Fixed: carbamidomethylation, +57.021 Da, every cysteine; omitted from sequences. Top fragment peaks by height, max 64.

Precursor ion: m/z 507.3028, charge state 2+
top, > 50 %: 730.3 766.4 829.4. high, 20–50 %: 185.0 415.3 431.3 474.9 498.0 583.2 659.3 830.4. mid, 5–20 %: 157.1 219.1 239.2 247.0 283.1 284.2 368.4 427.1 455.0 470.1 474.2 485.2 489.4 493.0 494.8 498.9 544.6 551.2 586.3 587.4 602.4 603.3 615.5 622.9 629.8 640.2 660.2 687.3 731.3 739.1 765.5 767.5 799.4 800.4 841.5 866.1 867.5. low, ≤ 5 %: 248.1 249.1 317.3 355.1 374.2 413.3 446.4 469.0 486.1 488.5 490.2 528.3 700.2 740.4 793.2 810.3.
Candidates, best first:
- ALVDALGVQK | very strong
Mods: none; Calculated monoisotopic mass: 1012.5917 Da; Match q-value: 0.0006; From protein: Serine/threonine-protein kinase ATR (Atr, Q9JKK8); Species: Mus musculus; Measured neutral mass: 1012.591 Da; Order not fixed by the main ion series: A1-L2, D4-A5, V8-Q9
Identified fragments:
  157.1 a2
  185.0 b2
  284.2 b3
  374.2 y3
  415.3 y8²⁺
  431.3 y4
  470.1 b5
  498.0 precursor-H2O²⁺
  583.2 b6
  640.2 b7
  730.3 y7
  731.3 y7+i
  829.4 y8
  830.4 y8+i
  867.5 b9

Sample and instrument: The sample analysed here came from Mus musculus. Recorded for this sample: run type: fraction series; material: testis; extract: phosphopeptides, SCX-IMAC enrichment; fraction: 7. The peptides come from proteins digested with trypsin. Instrument used: LTQ Orbitrap. Fragmentation used: CID. Fragment tolerance: 0.5 m/z.